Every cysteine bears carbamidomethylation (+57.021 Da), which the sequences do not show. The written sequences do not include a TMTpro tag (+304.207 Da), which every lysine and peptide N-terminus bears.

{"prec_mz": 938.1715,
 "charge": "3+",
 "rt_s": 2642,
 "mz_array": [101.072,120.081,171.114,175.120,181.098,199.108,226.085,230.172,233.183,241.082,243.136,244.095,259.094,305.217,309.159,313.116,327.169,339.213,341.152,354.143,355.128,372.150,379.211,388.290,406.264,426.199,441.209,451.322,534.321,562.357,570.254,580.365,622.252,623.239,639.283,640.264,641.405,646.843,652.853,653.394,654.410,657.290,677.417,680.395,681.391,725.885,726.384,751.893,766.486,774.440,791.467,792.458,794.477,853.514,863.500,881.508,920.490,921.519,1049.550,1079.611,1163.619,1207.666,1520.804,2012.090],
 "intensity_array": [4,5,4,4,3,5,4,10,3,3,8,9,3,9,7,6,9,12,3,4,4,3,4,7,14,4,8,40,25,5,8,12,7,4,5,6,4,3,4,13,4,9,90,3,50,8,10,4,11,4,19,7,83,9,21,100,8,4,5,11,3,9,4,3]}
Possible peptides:
1. TQFLSPTQNESLLEENPEK (prob. 0.99)
Modifications: only the fixed ones | Chemical formula: C111[13C]14H200N26[15N]4O42 | Calculated monoisotopic mass: 2811.4787 Da | Backbone bonds with an ion: 12 of 18 | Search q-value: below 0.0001 | Protein's organism: Mus musculus | Order taken from the database: P6-T7, N9-L13
Labelled peaks:
y1 451.32
y2 580.37
y3 677.42
y3²⁺ 339.21
y4 791.47
y6 1049.55
b1 406.26
b2 534.32
b3 681.39
b4 794.48
b5 881.51
b7 1079.61
b8 1207.67
y2-H2O 562.36
y4-NH3 774.44
b5-H2O 863.50
a3 653.39
a4 766.49
a5 853.51
int(PT-CO) 171.11
int(PT-H2O) 181.10
int(PT) 199.11
int(NE-H2O) 226.09
int(EE-H2O) 241.08
int(LE) 243.14
int(NE) 244.10
int(EE) 259.09
int(PTQ-H2O) 309.16
int(PTQ) 327.17
int(PTQN) 441.21
int(PTQNE) 570.25
int(PTQNES) 657.29
imm. Q 101.07
imm. F 120.08
intact tag 305.22

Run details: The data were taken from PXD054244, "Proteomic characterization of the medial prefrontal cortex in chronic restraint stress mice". The biological source of the sample is Mus musculus. The sample: material: medial prefrontal cortex. The enzyme used for digestion was trypsin. Measurements were performed with Orbitrap Fusion Lumos as the instrument.